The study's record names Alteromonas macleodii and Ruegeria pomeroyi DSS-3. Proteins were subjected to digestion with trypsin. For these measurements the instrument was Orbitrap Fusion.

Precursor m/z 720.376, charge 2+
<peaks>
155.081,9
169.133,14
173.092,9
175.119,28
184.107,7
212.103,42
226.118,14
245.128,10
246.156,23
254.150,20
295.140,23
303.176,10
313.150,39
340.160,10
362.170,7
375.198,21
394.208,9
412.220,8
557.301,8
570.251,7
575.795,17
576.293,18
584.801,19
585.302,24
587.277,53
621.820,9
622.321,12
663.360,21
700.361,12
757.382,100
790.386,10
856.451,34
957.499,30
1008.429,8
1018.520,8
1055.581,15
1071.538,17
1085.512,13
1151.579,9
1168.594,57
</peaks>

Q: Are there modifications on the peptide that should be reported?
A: The answer is no.

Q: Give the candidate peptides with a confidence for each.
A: ATVPNTVGLPDEAR
Reliability: 0.99
Other candidates: none

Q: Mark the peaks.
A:
155.081: b2-18
173.092: b2
175.119: y1
184.107: internal-PN-28
212.103: internal-PN
246.156: y2
254.150: b3-18
295.140: internal-PNT-18
313.150: internal-PNT
375.198: y3
412.220: internal-TVPN
570.251: y5-17
575.795: y11-18^2
576.293: y11-18^2 isotope
584.801: y11^2
585.302: y11^2 isotope
587.277: y5
700.361: y6
757.382: y7
856.451: y8
957.499: y9
1071.538: y10
1168.594: y11

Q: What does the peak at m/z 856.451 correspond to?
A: The annotation at m/z 856.451 is y8, which stands for the last 8 residues (VGLPDEAR), charge 1+.

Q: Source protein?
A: 3-hydroxybenzoate 6-hydroxylase (nahG, Q5LQI0, Ruegeria pomeroyi), residues 182 to 195.